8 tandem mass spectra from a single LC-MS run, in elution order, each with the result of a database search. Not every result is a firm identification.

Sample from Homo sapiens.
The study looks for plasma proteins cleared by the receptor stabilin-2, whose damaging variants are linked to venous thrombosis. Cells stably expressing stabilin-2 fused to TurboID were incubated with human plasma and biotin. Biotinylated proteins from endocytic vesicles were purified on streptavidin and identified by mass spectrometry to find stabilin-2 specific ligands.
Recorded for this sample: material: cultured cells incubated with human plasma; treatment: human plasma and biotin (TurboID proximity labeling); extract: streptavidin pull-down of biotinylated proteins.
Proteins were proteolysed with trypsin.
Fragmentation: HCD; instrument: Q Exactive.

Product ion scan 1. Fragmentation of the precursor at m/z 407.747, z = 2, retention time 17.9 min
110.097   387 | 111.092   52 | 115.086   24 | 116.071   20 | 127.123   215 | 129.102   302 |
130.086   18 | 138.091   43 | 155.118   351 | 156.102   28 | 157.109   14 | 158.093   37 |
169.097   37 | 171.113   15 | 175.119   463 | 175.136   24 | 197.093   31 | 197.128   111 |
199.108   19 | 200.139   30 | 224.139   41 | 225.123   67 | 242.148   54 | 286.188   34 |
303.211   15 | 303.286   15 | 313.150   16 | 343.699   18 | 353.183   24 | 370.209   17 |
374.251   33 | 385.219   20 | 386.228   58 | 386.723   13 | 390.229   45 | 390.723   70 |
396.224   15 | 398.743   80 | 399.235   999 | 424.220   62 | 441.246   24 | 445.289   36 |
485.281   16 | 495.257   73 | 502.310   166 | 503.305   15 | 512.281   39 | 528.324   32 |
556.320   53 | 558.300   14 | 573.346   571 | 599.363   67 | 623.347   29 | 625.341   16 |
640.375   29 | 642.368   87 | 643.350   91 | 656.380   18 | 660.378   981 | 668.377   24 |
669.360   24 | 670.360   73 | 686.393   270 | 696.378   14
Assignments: 399.24 (precursor-NH3++), 660.38 (y(7)+), 573.35 (y(6)+), 175.12 (y(1)+), 155.12 (b(1)+), 127.12 (a(1)+), 502.31 (y(5)+), 643.35 (y(7)-NH3+), 642.37 (y(7)-H2O+), 398.74 (precursor-H2O++), 495.26 (b(6)-NH3+), 225.12 (b(2)-NH3+), 424.22 (b(5)-NH3+), 242.15 (b(2)+), 556.32 (y(6)-NH3+), 224.14 (b(2)-H2O+), 512.28 (b(6)+), 158.09 (y(1)-NH3+), 445.29 (y(4)+), 286.19 (y(2)-NH3+), 374.25 (y(3)+), 200.14 (int. AK), 640.38 (b(7)+), 623.35 (b(7)-NH3+), 353.18 (b(4)-NH3+), 441.25 (b(5)+), 370.21 (b(4)+), 485.28 (y(5)-NH3+), 303.21 (y(2)+), 157.11 (y(1)-H2O+)
Candidates:
1. [Delta:H(2)C(2)]-KSAGAAKR (confidence 90%)
PTMs: an acetaldehyde adduct on the N-terminus; Monoisotopic mass: 813.4821 Da; Explained intensity: 71%; Bond coverage: 7 of 7; Order not shown by the fragments: none

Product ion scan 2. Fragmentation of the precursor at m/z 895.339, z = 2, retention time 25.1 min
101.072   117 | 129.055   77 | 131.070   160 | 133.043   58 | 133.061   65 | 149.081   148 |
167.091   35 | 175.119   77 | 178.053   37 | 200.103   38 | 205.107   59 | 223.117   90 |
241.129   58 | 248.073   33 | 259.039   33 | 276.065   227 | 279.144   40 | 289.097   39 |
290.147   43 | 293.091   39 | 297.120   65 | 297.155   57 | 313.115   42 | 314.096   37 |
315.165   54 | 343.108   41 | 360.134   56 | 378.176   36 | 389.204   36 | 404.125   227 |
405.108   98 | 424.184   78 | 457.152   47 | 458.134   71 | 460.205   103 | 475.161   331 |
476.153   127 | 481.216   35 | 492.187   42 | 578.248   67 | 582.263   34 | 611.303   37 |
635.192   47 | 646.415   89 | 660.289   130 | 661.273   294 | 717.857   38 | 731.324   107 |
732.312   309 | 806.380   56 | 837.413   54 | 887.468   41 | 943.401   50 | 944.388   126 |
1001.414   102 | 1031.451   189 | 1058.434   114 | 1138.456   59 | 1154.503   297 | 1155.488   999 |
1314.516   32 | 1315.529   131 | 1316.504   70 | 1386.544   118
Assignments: 1155.49 (y(11)+), 475.16 (b(4)+), 732.31 (y(6)+), 661.27 (y(5)+), 276.07 (b(2)+), 404.13 (b(3)+), 1315.53 (y(12)+), 944.39 (y(8)+), 1386.54 (y(13)+), 101.07 (Imm-Q), 1058.43 (y(10)+), 1001.41 (y(9)+), 424.18 (int. PGGPD), 175.12 (y(1)+), 458.13 (b(4)-NH3+), 578.25 (y(11)++), 1138.46 (y(11)-NH3+), 133.04 (Imm-C(cam)), 360.13 (int. C[Carbamidomethyl]QA), 635.19 (b(5)+), 457.15 (b(4)-H2O+), 290.15 (y(2)+), 289.10 (int. C[Carbamidomethyl]Q), 200.10 (int. QA), 248.07 (a(2)+)
Candidates:
1. DC[Carbamidomethyl]QAC[Carbamidomethyl]PGGPDAPC[Carbamidomethyl]NN[Deamidated]R (confidence 95%)
PTMs: carbamidomethylation on C2, carbamidomethylation on C5, carbamidomethylation on C13 and deamidation on N15; Monoisotopic mass: 1788.6614 Da; Explained intensity: 57%; Bond coverage: 11 of 15; Order not shown by the fragments: D1-C2, P9-D10, P12-N14

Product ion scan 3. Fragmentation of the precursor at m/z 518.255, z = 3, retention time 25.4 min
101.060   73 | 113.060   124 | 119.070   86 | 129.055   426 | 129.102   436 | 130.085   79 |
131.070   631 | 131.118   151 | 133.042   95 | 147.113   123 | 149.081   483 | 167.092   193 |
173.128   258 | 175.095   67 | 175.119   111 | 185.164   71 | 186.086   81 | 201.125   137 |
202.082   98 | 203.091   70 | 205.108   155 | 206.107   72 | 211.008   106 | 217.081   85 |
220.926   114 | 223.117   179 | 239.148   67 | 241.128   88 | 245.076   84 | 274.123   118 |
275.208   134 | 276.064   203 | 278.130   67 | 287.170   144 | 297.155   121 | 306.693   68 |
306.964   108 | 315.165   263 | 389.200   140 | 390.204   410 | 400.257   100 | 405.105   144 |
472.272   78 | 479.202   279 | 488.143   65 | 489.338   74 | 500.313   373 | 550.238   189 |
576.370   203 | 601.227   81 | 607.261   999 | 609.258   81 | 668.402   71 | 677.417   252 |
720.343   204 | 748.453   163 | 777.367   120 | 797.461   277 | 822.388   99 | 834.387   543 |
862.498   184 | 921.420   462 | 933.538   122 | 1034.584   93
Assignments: 129.10 (y(1)-H2O+), 677.42 (y(6)+), 576.37 (y(5)+), 862.50 (y(8)+), 748.45 (y(7)+), 275.21 (y(2)+), 147.11 (y(1)+), 933.54 (y(9)+), 274.12 (b(2)+), 133.04 (Imm-C(cam)), 1034.58 (y(10)+), 601.23 (b(5)-H2O+), 130.09 (y(1)-NH3+), 489.34 (y(4)+)
Candidates:
1. IC[Carbamidomethyl]DETANATSTLKK picked at isotope +1 (confidence 25%)

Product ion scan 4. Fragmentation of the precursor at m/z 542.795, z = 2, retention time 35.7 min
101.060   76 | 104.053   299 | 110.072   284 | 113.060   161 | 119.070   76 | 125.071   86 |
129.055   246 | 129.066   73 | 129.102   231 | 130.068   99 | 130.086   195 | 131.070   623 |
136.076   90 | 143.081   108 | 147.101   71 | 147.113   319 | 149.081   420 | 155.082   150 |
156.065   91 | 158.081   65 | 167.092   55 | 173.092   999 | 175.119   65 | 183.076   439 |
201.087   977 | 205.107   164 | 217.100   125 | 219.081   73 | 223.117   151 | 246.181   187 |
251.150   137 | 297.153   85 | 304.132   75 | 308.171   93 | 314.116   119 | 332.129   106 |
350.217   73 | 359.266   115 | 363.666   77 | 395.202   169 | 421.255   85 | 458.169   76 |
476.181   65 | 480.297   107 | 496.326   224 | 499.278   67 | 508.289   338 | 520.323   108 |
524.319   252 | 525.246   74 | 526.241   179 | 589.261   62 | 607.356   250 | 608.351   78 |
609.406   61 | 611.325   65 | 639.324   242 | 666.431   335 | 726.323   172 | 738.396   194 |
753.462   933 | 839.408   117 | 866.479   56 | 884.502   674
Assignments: 173.09 (a(2)+), 201.09 (b(2)+), 753.46 (y(7)+), 884.50 (y(8)+), 183.08 (b(2)-H2O+), 666.43 (y(6)+), 147.11 (y(1)+), 104.05 (Imm-M), 110.07 (Imm-H), 129.10 (y(1)-H2O+), 496.33 (y(4)+), 130.09 (y(1)-NH3+), 246.18 (y(2)+), 726.32 (b(7)+), 395.20 (int. SGLH), 251.15 (int. LH), 314.12 (b(3)-H2O+), 839.41 (b(8)+), 359.27 (y(3)+), 332.13 (b(3)+), 308.17 (int. GLH), 421.26 (int. GLHL), 363.67 (b(7)++), 458.17 (b(5)-H2O+), 304.13 (a(3)+), 219.08 (int. SM), 350.22 (int. HLV), 476.18 (b(5)+), 589.26 (b(6)+), 609.41 (y(5)+)
Candidates:
1. [Delta:H(2)C(2)]-SSMSGLHLVK (confidence 75%)

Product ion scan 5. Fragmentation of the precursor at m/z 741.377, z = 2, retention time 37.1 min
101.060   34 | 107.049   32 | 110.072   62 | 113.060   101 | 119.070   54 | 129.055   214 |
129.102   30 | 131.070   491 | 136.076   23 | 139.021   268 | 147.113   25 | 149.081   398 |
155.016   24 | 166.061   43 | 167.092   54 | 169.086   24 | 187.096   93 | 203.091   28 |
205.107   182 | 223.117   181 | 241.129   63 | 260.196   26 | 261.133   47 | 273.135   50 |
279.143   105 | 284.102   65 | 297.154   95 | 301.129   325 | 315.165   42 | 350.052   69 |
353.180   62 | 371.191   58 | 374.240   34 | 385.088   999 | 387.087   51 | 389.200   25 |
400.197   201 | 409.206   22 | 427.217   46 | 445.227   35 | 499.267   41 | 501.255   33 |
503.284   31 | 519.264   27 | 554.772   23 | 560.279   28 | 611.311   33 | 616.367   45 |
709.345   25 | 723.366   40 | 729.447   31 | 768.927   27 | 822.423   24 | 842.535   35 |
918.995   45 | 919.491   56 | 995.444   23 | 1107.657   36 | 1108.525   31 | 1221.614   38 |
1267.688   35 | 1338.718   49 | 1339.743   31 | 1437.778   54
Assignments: 301.13 (b(2)+), 400.20 (b(3)+), 110.07 (Imm-H), 273.14 (a(2)+), 499.27 (b(4)+), 1221.61 (b(10)+), 611.31 (b(10)++), 1108.53 (b(9)+), 995.44 (b(8)+), 554.77 (b(9)++), 136.08 (Imm-Y)
Candidates:
1. YHVVAC[Carbamidomethyl]HQLLLE (confidence 95%)
PTMs: carbamidomethylation on C6; Monoisotopic mass: 1480.7497 Da; Explained intensity: 15%; Bond coverage: 6 of 11; Order not shown by the fragments: Y1-H2, A5-Q8, L11-E12

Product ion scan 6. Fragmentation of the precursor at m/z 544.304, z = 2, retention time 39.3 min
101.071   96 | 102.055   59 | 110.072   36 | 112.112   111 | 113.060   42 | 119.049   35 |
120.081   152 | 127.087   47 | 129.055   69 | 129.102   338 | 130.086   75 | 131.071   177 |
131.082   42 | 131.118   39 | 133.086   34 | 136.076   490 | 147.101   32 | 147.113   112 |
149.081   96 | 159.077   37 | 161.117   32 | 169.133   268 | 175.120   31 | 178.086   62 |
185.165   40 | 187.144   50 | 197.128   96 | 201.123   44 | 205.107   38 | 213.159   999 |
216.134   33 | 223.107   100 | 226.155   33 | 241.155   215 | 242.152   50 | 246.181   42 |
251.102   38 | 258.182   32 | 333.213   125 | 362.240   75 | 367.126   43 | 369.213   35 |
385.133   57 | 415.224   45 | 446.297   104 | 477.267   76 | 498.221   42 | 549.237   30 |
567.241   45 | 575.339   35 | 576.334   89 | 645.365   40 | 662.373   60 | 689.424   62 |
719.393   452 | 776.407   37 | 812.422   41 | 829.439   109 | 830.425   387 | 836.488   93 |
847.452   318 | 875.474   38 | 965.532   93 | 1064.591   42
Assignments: 213.16 (a(2)+), 719.39 (y(7)+), 830.43 (y(8)-NH3+), 129.10 (y(1)-H2O+), 847.45 (y(8)+), 241.16 (b(2)+), 333.21 (y(3)+), 147.11 (y(1)+), 829.44 (y(8)-H2O+), 446.30 (y(4)+), 101.07 (Imm-Q), 130.09 (y(1)-NH3+), 662.37 (y(6)+), 102.06 (Imm-E), 242.15 (int. LQ), 415.22 (y(8)-H2O++), 201.12 (int. LS), 246.18 (y(2)+), 575.34 (y(5)+), 369.21 (b(3)+)
Candidates:
1. [Delta:H(2)C(2)]-TLQGSELSVK (confidence 75%)

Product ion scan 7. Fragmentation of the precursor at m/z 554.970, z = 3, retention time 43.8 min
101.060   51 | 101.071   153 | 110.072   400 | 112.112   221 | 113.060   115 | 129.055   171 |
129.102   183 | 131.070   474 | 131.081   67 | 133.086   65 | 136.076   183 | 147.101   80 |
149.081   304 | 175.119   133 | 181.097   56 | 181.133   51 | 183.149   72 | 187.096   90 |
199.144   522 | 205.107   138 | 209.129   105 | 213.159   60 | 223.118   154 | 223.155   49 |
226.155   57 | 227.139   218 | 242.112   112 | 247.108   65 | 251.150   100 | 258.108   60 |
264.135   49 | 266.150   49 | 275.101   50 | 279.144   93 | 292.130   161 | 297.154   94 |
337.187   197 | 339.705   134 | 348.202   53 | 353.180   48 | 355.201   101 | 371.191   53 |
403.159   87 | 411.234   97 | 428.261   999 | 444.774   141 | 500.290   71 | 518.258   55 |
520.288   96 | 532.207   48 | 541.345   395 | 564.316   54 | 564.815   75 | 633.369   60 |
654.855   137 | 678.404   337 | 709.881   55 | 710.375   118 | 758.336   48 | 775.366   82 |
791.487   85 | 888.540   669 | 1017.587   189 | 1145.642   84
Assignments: 428.26 (y(4)+), 888.54 (y(8)+), 199.14 (a(2)+), 110.07 (Imm-H), 541.35 (y(5)+), 678.40 (y(6)+), 112.11 (a(1)+), 227.14 (b(2)+), 337.19 (b(3)-H2O+), 1017.59 (y(9)+), 136.08 (Imm-Y), 292.13 (int. QY), 101.07 (Imm-Q), 444.77 (y(8)++), 654.86 (y(11)++), 339.71 (y(6)++), 175.12 (y(1)+), 710.38 (y(12)-NH3++), 209.13 (b(2)-H2O+), 355.20 (b(3)+), 251.15 (int. LH), 411.23 (y(4)-NH3+), 791.49 (y(7)+), 1145.64 (y(10)+), 775.37 (b(6)+), 564.82 (y(10)-NH3++), 500.29 (y(9)-H2O++), 258.11 (int. QE), 518.26 (b(4)+), 709.88 (y(12)-H2O++), 564.32 (y(10)-H2O++), 348.20 (int. PLH), 223.16 (int. LH-CO), 264.14 (int. QY-CO), 758.34 (b(6)-NH3+)
Candidates:
1. [Delta:H(2)C(2)]-LSQYQEPLHLPGVR (confidence 80%)

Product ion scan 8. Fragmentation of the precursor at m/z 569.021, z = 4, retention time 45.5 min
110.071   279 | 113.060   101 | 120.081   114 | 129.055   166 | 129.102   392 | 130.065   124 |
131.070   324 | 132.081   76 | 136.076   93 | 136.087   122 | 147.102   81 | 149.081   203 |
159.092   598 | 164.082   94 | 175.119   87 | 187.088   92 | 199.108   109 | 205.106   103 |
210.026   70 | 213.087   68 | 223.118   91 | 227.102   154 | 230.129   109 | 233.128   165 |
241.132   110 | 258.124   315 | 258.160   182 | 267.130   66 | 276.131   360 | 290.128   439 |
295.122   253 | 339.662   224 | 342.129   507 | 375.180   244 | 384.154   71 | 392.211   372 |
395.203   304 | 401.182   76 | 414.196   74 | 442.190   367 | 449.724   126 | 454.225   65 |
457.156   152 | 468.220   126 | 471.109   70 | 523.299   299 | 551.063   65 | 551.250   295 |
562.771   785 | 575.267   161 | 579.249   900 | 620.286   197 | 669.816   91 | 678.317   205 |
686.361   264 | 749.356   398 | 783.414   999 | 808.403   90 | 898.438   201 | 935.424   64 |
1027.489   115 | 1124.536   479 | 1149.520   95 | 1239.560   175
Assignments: 783.41 (y(6)+), 579.25 (b(4)+), 562.77 (y(9)++), 159.09 (Imm-W), 342.13 (int. DPE), 1124.54 (y(9)+), 290.13 (b(4)++), 749.36 (b(6)+), 392.21 (y(6)++), 442.19 (b(3)+), 258.12 (int. AW), 395.20 (y(3)+), 523.30 (y(4)+), 551.25 (a(4)+), 110.07 (Imm-H), 686.36 (y(5)+), 295.12 (b(2)+), 375.18 (b(6)++), 339.66 (b(5)++), 678.32 (b(5)+), 898.44 (y(7)+), 620.29 (y(10)++), 1239.56 (y(10)+), 575.27 (b(9)++), 227.10 (int. PE), 457.16 (int. DPED), 468.22 (b(7)++), 449.72 (y(7)++), 136.09 (a(1)+), 1027.49 (y(8)+), 120.08 (Imm-F), 199.11 (int. PE-CO), 230.13 (int. AW-CO), 1149.52 (b(9)+), 164.08 (b(1)+), 136.08 (Imm-Y), 669.82 (y(11)++), 175.12 (y(1)+), 401.18 (int. WVD), 414.20 (a(3)+), 213.09 (int. DP), 267.13 (a(2)+)
Candidates:
1. [Delta:H(2)C(2)]-HMFHVAWVDPEDPYKGYR (confidence 85%)
PTMs: an acetaldehyde adduct on the N-terminus; Monoisotopic mass: 2272.0524 Da; Explained intensity: 78%; Bond coverage: 16 of 17; Order not shown by the fragments: G16-Y17